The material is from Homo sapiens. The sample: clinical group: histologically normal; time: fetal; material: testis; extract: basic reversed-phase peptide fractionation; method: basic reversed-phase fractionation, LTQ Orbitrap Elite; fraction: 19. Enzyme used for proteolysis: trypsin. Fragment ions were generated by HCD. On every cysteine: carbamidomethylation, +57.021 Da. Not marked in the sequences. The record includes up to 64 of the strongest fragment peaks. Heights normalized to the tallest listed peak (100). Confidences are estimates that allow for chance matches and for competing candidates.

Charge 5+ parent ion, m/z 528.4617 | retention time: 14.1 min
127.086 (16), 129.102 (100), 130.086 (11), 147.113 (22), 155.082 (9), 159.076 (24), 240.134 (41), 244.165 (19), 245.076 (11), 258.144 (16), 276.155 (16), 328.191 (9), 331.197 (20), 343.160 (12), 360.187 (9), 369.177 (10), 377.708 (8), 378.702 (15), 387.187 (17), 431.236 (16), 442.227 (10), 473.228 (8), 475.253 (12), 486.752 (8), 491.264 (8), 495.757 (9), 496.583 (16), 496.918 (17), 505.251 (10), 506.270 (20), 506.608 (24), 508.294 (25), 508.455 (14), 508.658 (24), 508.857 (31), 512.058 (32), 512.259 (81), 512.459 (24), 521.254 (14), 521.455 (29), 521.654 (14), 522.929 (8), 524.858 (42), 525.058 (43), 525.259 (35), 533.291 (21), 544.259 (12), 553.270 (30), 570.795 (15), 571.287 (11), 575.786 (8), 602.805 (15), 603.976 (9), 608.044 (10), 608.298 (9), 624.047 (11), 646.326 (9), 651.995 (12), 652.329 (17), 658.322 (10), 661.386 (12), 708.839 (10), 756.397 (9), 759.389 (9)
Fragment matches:
147.11 → y1
276.16 → y2
533.29 → y4
661.39 → y5
331.20 → y5(2+)
431.24 → y7(2+)
495.76 → y8(2+)
553.27 → y9(2+)
602.81 → y10(2+)
258.14 → b2
387.19 → b3
129.10 → y1-H2O
130.09 → y1-NH3
486.75 → y8-H2O(2+)
658.32 → y11-H2O(2+)
240.13 → b2-H2O
377.71 → b6-H2O(2+)
442.23 → b7-H2O(2+)
570.80 → b9-H2O(2+)
571.29 → b9-NH3(2+)
708.84 → b11-H2O(2+)
524.86 → parent-H2O(5+)
525.06 → parent-NH3(5+)
525.26 → parent-NH3(5+) M+1
Putative IDs: {"EKEKKEEEKM[+15.9949]EVDEAEKKEEK": 0.99}
PTMs: oxidation on M10; Molecular formula: C109H184N28O45S; Monoisotopic mass: 2637.2691 Da; Precursor error: +1.1 ppm; Explained intensity: 45%; Bond coverage: 10 of 20; Protein match: 26S proteasome non-ATPase regulatory subunit 1 (PSMD1, Q99460); Position in protein: 845-865; Taxon: Homo sapiens